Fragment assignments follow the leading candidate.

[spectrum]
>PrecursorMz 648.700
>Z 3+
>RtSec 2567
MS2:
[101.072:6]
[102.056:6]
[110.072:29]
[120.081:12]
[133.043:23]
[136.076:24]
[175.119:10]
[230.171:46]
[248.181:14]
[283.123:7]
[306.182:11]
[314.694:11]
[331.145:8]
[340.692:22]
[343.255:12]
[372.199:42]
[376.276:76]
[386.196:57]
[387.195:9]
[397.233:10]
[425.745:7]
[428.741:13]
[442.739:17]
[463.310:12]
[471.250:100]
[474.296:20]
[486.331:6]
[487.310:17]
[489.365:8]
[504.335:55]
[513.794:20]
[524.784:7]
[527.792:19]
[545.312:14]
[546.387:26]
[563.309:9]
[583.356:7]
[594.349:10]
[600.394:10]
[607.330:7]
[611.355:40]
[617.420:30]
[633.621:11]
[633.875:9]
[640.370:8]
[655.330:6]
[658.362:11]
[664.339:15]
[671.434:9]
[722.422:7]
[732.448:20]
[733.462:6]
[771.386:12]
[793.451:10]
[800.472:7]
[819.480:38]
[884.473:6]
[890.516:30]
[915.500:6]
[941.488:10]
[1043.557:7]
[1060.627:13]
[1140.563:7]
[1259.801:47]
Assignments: 376.28: y1 +K(tmt) | 504.34: y2 +Q | 617.42: y3 +I | 732.45: y4 +D | 819.48: y5 +S | 890.52: y6 +A | 1060.63: y8 +GL | 343.26: b1 +(tmt)-I | 474.30: b2 +M | 611.36: b3 +H | 306.18: b3^2 | 771.39: b4 +C(cam) | 386.20: b4^2 | 884.47: b5 +L | 442.74: b5^2 | 941.49: b6 +G | 471.25: b6^2 | 527.79: b7^2 +L | 563.31: b8^2 +A | 664.34: b10^2 +SD | 487.31: y2-17 | 600.39: y3-17 | 658.36: y10-18^2 | 655.33: b10-18^2 | 583.36: a3 | 331.15: internal C(cam)LG | 101.07: Imm-Q | 110.07: Imm-H | 133.04: Imm-C(cam) | 230.17: whole tag
Shortlist:
- (tmt)-IMHC(cam)LGLASDIQK(tmt) | near certain
Molecular formula: C79[13C]8H148N20[15N]2O23S2; Share of listed intensity explained: 64%; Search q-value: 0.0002; From protein: Biliverdin reductase A (Blvra, P46844); Residues: 277-289; Taxon: Rattus norvegicus; Residues whose order the peaks leave open: none

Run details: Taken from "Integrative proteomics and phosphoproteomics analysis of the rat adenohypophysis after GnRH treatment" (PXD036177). This one is from Rattus norvegicus. The enzyme used for digestion was trypsin. Fragment spectra were generated by HCD and measured on Q Exactive HF.